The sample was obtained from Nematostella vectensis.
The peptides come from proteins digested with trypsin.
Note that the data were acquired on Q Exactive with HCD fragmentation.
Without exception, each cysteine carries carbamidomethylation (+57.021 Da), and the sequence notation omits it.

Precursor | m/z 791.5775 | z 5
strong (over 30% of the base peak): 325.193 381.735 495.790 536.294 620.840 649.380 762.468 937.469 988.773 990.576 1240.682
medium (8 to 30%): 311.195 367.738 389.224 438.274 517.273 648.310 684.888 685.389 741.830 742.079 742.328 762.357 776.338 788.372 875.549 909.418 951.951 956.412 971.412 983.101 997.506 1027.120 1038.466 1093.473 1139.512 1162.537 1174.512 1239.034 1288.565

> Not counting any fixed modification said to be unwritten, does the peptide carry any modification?
No, none.

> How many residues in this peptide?
Length: 32 residues.

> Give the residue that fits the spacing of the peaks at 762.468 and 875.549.
Between the peaks lies a gap of 113.081, matching leucine or isoleucine (L/I), for which the residue mass is 113.084.

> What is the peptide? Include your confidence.
  ERLHLLLDPGSFVEYDKYVEHNCTEFNMQNQK, confident

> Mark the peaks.
mz,ion
325.193,b5++
381.735,b6++
438.274,b7++
495.790,b8++
517.273,y4+
536.294,b4+
648.310,y5+
649.380,b5+
762.357,y6+
762.468,b6+
875.549,b7+
909.418,y7+
956.412,y23+++
971.412,y15++
988.773,y24+++
990.576,b8+
1027.120,y25+++
1038.466,y8+
1139.512,y9+
1174.512,y18++
1239.034,y19++
1288.565,y20++

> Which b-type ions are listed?
b4, b5, b6, b7 and b8.

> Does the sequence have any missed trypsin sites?
No cut occurred after R2 and K17, so the count is 2.